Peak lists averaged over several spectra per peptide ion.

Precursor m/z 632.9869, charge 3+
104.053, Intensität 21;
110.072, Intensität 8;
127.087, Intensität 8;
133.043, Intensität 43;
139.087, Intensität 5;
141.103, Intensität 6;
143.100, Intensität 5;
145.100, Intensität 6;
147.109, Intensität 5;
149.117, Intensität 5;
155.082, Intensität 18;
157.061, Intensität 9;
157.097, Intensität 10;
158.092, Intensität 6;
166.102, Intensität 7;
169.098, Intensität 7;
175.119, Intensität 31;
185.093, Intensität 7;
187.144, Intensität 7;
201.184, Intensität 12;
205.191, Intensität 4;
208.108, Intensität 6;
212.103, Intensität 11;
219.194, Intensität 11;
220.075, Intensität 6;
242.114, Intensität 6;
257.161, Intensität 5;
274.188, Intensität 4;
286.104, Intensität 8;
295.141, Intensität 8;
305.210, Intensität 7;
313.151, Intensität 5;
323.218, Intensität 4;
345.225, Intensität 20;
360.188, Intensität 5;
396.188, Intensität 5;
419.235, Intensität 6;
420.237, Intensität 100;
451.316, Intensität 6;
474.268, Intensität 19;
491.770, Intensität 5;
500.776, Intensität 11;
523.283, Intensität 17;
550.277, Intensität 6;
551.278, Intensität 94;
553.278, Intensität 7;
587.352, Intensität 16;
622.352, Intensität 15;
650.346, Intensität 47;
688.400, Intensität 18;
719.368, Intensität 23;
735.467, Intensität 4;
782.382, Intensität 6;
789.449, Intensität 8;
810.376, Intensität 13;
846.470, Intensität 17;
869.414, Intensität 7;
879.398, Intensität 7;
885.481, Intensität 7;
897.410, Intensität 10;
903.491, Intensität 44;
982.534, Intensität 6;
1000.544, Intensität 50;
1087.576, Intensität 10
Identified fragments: y1 175.12; y2 274.19; y3 345.23; y4 474.27; y5 587.35; y6 688.40; y7 789.45; y8 846.47; y9 903.49; y10 1000.54; y10++ 500.78; y11 1087.58; b1 420.24; b2 551.28; b3 650.35; b4 810.38; b5 897.41; y1-NH3 158.09; y2-NH3 257.16; y9-H2O 885.48; y10-H2O 982.53; y10-H2O++ 491.77; b5-H2O 879.40; a2 523.28; a3 622.35; a4 782.38; a5 869.41; int(PG-CO) 127.09; int(PG) 155.08; int(SP-CO) 157.10; int(SP) 185.09; int(PGG) 212.10; int(SPG) 242.11; int(PGGT) 313.15; immonium M 104.05; immonium C(cam) 133.04; tag ion 305.21
Ranking: {"[+304.2054]-DMVC[+57.0215]SPGGTTIEAVR": "almost certain, 99%"}
Molecular formula: C71[13C]7H133N22[15N]O27S2
Bonds covered: 14 of 14
Stretches of unproven order: none

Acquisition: The biological material was derived from Escherichia coli. These are HCD spectra.